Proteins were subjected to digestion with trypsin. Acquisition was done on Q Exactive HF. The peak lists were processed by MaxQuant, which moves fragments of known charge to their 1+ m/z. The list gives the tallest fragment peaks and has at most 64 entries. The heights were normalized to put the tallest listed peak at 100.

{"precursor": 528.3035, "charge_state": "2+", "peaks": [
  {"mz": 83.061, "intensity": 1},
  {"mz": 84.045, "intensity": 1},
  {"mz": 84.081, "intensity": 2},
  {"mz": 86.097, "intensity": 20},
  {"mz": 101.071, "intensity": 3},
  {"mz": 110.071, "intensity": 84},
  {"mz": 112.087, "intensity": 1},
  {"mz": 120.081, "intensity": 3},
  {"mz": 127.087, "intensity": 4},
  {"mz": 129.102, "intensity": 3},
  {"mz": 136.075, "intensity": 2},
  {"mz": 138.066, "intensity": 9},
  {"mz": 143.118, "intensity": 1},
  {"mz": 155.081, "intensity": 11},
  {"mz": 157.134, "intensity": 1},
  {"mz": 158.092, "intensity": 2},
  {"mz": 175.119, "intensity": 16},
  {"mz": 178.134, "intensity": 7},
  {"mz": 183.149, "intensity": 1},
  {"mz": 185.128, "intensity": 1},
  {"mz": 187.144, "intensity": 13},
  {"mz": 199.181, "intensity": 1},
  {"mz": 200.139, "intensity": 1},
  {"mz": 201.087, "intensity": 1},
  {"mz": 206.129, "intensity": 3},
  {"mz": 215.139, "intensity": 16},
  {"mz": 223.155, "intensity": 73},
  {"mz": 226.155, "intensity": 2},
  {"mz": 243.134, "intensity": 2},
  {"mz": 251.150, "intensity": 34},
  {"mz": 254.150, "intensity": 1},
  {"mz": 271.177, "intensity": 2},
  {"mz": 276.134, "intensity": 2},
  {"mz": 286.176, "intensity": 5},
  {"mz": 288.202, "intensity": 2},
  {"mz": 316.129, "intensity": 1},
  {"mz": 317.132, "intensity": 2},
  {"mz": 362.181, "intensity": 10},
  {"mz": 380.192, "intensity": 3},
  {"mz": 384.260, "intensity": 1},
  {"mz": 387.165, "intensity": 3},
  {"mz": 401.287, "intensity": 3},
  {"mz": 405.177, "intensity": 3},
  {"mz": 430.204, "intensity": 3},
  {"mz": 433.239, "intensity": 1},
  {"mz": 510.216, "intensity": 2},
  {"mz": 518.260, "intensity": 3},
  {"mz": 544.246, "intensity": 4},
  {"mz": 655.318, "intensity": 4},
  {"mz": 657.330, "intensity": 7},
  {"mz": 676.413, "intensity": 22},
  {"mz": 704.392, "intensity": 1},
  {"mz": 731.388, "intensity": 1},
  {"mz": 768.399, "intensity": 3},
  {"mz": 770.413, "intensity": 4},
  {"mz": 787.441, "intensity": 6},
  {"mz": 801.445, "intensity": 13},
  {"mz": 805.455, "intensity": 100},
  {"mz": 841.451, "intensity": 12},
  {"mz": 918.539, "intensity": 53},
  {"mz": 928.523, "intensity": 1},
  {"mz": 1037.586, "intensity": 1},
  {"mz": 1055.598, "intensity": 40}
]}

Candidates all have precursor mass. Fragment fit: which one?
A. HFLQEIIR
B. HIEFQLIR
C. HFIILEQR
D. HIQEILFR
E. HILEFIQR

HIEFQLIR, labeled B. Matched b and y ions: 6 for A, 10 for B, 2 for C, 4 for D and 4 for E.

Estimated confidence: 99%
Fragment annotation: 84.045 is Imm-E-H2O; 86.097 is Imm-L/I; 101.071 is Imm-Q; 110.071 is Imm-H; 112.087 is Imm-R-NH3; 120.081 is Imm-F; 158.092 is y1-NH3; 175.119 is y1; 215.139 is int(IE-CO); 223.155 is a2; 243.134 is int(IE); 251.150 is b2; 271.177 is y2-NH3; 276.134 is int(FQ); 288.202 is y2; 362.181 is b3-H2O; 380.192 is b3; 384.260 is y3-NH3; 387.165 is int(EFQ-H2O); 401.287 is y3; 405.177 is int(EFQ); 518.260 is int(IEFQ); 655.318 is b5; 676.413 is y5; 768.399 is b6; 787.441 is y6-H2O; 805.455 is y6; 918.539 is y7; 1055.598 is parent